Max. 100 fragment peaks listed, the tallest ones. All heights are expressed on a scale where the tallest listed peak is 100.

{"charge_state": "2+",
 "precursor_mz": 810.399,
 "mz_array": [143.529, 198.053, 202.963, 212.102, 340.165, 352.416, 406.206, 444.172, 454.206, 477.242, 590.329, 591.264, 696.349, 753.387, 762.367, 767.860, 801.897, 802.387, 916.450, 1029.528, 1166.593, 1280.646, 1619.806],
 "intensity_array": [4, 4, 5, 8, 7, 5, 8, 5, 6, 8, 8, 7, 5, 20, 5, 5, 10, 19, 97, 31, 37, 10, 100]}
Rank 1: PNQNHIYYIAGSSR
Estimated probability: 0.99
Formula: C71H106N22O22; Matched intensity: 63%; Bond coverage: 9 of 13; Neutral mass: 1618.783 Da
Ions assigned:
b2: 212.10
b3: 340.17
y4: 406.21
b4: 454.21
y5: 477.24
y6: 590.33
b5: 591.26
y12-NH3++: 696.35
y7: 753.39
parent-NH3++: 801.90
y8: 916.45
y9: 1029.53
y10: 1166.59
y11: 1280.65

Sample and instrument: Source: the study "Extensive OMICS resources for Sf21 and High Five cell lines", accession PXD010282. The study's record names Spodoptera frugiperda and Trichoplusia ni. The sample: strain: High Five; material: cells; extract: tryptic peptides, high pH reversed-phase prefractionated; method: MaxQuant Andromeda peak list, HCD FTMS. Protease for the digest: trypsin. Where isotope peaks gave a fragment's charge, it was converted to its singly charged m/z.